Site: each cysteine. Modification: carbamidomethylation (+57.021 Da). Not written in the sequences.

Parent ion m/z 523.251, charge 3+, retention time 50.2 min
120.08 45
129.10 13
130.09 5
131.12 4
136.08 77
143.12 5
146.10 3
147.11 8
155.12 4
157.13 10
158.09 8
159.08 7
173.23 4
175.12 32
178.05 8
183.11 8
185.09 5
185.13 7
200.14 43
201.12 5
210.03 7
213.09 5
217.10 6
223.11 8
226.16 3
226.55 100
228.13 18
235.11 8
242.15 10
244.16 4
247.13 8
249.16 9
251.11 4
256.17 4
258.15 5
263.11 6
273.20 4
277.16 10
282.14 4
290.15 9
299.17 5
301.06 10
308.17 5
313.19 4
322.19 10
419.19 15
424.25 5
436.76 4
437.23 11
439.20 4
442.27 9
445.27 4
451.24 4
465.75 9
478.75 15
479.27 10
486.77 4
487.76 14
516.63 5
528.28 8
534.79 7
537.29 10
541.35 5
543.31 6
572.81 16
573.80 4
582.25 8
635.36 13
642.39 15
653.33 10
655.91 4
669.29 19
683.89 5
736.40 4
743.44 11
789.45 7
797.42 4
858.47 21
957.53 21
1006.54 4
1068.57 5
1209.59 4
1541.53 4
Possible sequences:
  FDPSDENKLAEFR (prob. 99%)
Modifications: none; Elemental formula: C69H102N18O24; Matched intensity: 16%
Peak annotations: 175.12 [y1], 322.19 [y2], 451.24 [y3], 635.36 [y5], 1006.54 [y8], 653.33 [y11++], 263.11 [b2], 158.09 [y1-NH3], 235.11 [a2], 120.08 [F immonium]

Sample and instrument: Biological source: Fomitopsis pinicola. The protease used was trypsin. The peptides were measured on Orbitrap Exploris 480.